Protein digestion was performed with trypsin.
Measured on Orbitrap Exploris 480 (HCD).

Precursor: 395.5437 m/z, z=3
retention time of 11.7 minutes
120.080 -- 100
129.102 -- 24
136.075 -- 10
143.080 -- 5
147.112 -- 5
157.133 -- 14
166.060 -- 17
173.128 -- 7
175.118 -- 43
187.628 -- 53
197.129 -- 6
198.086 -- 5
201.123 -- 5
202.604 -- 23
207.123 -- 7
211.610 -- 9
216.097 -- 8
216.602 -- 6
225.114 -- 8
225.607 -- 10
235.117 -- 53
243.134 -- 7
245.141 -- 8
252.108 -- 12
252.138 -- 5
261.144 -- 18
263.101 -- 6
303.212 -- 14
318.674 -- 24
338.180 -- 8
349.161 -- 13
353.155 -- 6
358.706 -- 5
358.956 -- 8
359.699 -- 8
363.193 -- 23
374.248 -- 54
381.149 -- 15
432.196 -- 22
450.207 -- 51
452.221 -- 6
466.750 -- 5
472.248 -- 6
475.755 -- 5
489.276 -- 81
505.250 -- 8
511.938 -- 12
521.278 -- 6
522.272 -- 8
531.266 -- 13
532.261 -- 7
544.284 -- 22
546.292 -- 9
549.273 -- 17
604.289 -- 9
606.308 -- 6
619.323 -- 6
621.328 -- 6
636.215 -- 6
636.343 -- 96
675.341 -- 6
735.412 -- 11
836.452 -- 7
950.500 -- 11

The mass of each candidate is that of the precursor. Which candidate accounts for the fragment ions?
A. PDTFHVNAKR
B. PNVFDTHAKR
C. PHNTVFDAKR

Which one? C, PHNTVFDAKR. Number of matched b and y ions: 5 for A, 5 for B and 18 for C.

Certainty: very high, 99%
Peak identities: 120.08 is imm. F; 173.13 is internal-TV-CO; 175.12 is y(1); 187.63 is y(3)^2; 198.09 is internal-NT-H2O; 201.12 is internal-TV; 207.12 is a(2); 216.10 is internal-NT; 216.60 is b(4)-H2O^2; 225.61 is b(4)^2; 235.12 is b(2); 245.14 is y(4)^2; 252.11 is internal-HN; 263.10 is internal-FD; 303.21 is y(2); 318.67 is y(5)^2; 349.16 is b(3); 353.16 is internal-HNT; 359.70 is y(6)-NH3^2; 363.19 is y(9)^3; 374.25 is y(3); 432.20 is b(4)-H2O; 450.21 is b(4); 452.22 is internal-HNTV; 466.75 is y(8)-H2O^2; 472.25 is y(4)-NH3; 475.76 is y(8)^2; 489.28 is y(4); 521.28 is a(5); 531.27 is b(5)-H2O; 544.28 is y(9)^2; 549.27 is b(5); 636.34 is y(5); 735.41 is y(6); 836.45 is y(7); 950.50 is y(8)